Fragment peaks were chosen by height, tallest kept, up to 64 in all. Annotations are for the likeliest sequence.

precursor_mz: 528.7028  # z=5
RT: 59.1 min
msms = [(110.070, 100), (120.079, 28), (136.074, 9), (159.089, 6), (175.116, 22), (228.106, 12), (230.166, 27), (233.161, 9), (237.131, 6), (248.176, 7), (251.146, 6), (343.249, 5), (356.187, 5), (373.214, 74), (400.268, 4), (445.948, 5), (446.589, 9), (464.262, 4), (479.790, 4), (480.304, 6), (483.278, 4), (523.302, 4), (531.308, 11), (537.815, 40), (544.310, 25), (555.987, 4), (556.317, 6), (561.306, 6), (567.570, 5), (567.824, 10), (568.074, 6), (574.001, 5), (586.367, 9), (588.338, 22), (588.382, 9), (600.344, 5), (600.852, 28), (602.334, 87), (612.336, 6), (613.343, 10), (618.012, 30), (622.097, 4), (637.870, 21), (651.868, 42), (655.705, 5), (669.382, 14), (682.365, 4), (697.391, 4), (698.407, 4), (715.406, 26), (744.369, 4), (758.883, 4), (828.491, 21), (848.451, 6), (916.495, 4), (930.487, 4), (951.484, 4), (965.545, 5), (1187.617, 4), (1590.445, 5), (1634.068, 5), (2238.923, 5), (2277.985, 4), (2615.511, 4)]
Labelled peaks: 110.07 H immonium | 175.12 y1 | 230.17 cleaved tag | 237.13 internal VH | 251.15 internal HL | 343.25 b1 | 356.19 y3-NH3 | 373.21 y3 | 400.27 b2 | 446.59 y9³⁺ | 479.79 y6²⁺ | 480.30 b5²⁺ | 531.31 b3 | 537.82 b6²⁺ | 544.31 y7²⁺ | 561.31 b11³⁺ | 586.37 internal IK(tmt)D | 600.85 y8²⁺ | 602.33 b7²⁺ | 651.87 b8²⁺ | 669.38 y9²⁺ | 715.41 internal EIK(tmt)D
Suggested sequence: (tmt)-LGMAK(tmt)N(deam)EVHLEIK(tmt)DPTR, 95%
PTMs: a TMT 6/10/11-plex tag on the N-terminus, a TMT 6/10/11-plex tag on K5, deamidation on N6 and a TMT 6/10/11-plex tag on K13; Chemical formula: C108[13C]12H202N27[15N]3O33S; Calculated mass: 2638.5085 Da; Error: -11.7 ppm; Share of listed intensity explained: 63%; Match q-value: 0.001; Observed mass: 2638.478 Da

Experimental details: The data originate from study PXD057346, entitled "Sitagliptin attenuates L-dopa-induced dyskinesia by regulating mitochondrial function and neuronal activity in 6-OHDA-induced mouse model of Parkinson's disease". Taxon: Mus musculus. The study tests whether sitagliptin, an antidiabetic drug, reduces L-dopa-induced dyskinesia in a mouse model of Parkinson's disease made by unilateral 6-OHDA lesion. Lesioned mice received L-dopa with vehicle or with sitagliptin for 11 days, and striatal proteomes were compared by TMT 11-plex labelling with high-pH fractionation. Experimental condition: run type: fraction series; material: striatum; mixed conditions: vehicle + L-dopa and sitagliptin + L-dopa; fraction: fraction 11. Digestion protease: trypsin. Fragment spectra were generated by HCD and measured on Orbitrap Exploris 240.